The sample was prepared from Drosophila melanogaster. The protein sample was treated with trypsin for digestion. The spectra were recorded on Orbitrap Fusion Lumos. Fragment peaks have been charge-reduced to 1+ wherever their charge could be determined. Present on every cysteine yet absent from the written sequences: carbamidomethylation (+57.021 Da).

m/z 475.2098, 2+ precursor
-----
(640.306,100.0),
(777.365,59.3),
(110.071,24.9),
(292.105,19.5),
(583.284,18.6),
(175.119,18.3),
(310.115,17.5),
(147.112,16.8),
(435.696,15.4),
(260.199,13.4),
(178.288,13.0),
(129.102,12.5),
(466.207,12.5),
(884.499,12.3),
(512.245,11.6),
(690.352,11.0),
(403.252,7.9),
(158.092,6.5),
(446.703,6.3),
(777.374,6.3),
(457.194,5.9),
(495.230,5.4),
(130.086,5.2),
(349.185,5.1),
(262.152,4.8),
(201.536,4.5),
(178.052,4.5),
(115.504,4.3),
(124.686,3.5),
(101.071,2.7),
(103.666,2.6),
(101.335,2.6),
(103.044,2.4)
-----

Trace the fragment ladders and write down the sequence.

The precursor sits at m/z 475.2098 with charge 2+, so the neutral mass is 948.405 Da.

Reading from the C-terminal end, the y series starts at water plus a proton (19.018):
y1 175.119: +156.101 = R
y2 262.152: +87.033 = S
y3 349.185: +87.033 = S
y4 512.245: +163.060 = Y
y5 583.284: +71.039 = A
y6 640.306: +57.022 = G
y7 777.365: +137.059 = H
Final y -> MH+: 172.05 = a gap consistent with D + G

These singly charged ions give only part of the sequence: <172.05>HGAYSSR.

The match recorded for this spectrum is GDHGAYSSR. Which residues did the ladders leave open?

GD accounts for the 172.05 gap (calc. 172.048).
Peptide mass: 948.405 Da (calculated).

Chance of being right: 0.99
Ions assigned: immonium H = 110.071, y1-NH3 = 158.092, y1 = 175.119, y2 = 262.152, b3-H2O = 292.105, b3 = 310.115, y3 = 349.185, y8(2+) = 446.703, parent-H2O(2+) = 466.207, y4 = 512.245, y5 = 583.284, y6 = 640.306, y7 = 777.365